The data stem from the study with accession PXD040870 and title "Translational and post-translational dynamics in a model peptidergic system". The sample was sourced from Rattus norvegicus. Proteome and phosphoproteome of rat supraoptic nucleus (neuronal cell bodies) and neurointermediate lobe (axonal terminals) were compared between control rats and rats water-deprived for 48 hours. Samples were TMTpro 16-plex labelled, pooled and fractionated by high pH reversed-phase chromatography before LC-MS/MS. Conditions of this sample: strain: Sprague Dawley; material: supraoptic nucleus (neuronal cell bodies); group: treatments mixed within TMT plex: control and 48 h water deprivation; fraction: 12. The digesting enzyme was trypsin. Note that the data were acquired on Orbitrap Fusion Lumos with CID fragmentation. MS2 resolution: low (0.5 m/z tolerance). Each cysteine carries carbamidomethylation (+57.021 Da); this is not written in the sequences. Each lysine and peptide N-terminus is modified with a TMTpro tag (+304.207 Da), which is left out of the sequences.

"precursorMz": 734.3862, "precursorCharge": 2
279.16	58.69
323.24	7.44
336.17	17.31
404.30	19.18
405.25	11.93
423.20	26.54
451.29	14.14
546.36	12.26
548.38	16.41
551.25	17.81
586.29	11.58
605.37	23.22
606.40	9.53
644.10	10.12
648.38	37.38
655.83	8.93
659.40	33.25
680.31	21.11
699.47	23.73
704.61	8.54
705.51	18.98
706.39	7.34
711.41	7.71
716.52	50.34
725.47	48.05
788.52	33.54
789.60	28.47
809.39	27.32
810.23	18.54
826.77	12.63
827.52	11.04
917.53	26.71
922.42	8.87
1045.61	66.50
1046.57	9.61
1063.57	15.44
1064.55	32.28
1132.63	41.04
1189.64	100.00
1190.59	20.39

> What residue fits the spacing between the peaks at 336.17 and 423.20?
The two peaks differ by 87.03; this matches serine (S), residue mass 87.03.

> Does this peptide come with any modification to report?
No, none.

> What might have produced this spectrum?
QIIEEQSGPY (near certain, 99%)

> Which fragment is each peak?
[(279.16, "y2"), (336.17, "y3"), (423.20, "y4"), (546.36, "b2"), (551.25, "y5"), (659.40, "b3"), (680.31, "y6"), (725.47, "precursor-H2O++"), (788.52, "b4"), (809.39, "y7"), (810.23, "y7 13C"), (917.53, "b5"), (922.42, "y8"), (1045.61, "b6"), (1046.57, "b6 13C"), (1132.63, "b7"), (1189.64, "b8"), (1190.59, "b8 13C")]

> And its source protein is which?
Disks large homolog 1 (Dlg1, Q62696), residues 893 to 902; it is shared, with other genes numbering 1.

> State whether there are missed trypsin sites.
No missed sites.

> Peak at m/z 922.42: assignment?
The peak at m/z 922.42 is the ion y8, which here means the last 8 residues (IEEQSGPY), charge 1+.

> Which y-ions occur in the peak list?
y2, y3, y4, y5, y6, y7 and y8.